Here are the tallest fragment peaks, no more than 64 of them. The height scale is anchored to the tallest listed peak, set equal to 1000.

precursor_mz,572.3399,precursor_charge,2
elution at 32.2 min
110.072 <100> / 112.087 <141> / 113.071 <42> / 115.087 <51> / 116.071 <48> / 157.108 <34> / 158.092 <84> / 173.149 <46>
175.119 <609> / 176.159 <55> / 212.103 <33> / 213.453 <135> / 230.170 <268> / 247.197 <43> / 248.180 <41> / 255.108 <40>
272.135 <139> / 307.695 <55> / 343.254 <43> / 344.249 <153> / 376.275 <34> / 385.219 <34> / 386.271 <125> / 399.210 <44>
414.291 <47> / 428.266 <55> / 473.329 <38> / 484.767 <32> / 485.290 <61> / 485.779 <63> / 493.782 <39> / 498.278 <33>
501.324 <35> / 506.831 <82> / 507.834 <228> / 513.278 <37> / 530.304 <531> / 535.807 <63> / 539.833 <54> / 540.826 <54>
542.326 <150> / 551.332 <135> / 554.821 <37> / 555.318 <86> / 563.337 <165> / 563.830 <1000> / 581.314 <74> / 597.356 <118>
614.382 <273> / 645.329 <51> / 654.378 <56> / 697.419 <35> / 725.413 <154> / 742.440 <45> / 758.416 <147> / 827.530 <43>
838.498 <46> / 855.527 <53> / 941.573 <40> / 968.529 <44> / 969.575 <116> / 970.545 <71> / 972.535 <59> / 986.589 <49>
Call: [TMT6plex]-RIDQLNR
ID confidence: uncertain, 40%
Competing matches: [TMT6plex]-RLDGALNR (uncertain, 40%); [TMT6plex]-RLDGAINR (outside chance, 10%)
Interpreted peaks for the first candidate: 112.087 Imm-R-NH3; 157.108 y1-H2O+; 158.092 y1-NH3+; 175.119 y1+; 230.170 whole tag; 272.135 y2-NH3+; 385.219 y3-NH3+; 386.271 b1+; 428.266 b5++; 485.290 b6++; 513.278 y4-NH3+; 530.304 y4+; 563.337 p-H2O++; 563.830 p-NH3++; 597.356 b3-NH3+; 614.382 b3+; 645.329 y5+; 725.413 b4-NH3+; 742.440 b4+; 758.416 y6+; 827.530 a5+; 838.498 b5-NH3+; 855.527 b5+; 941.573 a6+; 969.575 b6+

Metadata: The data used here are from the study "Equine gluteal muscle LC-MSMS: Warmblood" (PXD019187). The sample was sourced from Equus caballus. Conditions of this sample: strain: Warmblood; material: gluteus medius muscle; mixed groups: myofibrillar myopathy and control horses in one TMT10 set; extract: RIPA buffer protein extract, tryptic peptides. Digestion enzyme: trypsin. Which instrument? Q Exactive HF.